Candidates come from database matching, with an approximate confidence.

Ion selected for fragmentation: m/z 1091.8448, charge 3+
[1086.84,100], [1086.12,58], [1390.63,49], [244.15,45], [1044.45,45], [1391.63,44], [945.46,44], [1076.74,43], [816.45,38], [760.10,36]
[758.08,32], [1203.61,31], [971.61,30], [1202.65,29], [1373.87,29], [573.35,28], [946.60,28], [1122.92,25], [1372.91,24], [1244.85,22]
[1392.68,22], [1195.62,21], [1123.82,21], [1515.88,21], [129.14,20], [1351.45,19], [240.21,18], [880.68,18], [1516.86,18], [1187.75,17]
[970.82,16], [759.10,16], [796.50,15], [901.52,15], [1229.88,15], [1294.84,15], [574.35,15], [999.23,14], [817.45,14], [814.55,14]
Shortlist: unidentified
Observed mass: 3272.513 Da

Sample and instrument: Sample from Homo sapiens. The sample: strain: HEK293T; material: cells; extract: GFP-Trap immunoprecipitate, on-bead tryptic digest. The peptides come from proteins digested with trypsin. The measurements used Orbitrap Fusion as the mass spectrometer and HCD for fragmentation. Low-resolution MS/MS; allow 0.5 m/z on fragment masses.